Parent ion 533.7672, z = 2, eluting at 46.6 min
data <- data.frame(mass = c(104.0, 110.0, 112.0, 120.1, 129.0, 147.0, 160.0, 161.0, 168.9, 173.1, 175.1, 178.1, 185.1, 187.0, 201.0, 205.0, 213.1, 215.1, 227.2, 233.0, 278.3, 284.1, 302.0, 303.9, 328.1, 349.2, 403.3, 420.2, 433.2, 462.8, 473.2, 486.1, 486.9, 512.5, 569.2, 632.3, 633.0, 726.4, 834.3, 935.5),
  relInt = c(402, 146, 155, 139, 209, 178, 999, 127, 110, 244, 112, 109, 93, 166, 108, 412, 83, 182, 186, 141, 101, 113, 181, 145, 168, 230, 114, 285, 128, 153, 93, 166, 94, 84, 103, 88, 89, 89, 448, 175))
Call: MTSDVLAAMK (very strong, 99%)
Calculated monoisotopic mass: 1065.5199 Da
Intensity explained: 34%
Bond coverage: 6 of 9
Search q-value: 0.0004
Residues whose order the peaks leave open: S3-D4, V5-L6, A8-M9
Peak assignments: y1 (147.0); y3 (349.2); y4 (420.2); y6 (632.3); y8 (834.3); y9 (935.5); b2 (233.0); y1-H2O (129.0); b2-H2O (215.1); b3-H2O (302.0); a2 (205.0)

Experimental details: The protease used was trypsin. Spectra were acquired by HCD fragmentation. Fragment m/z values are accurate only to about 0.5.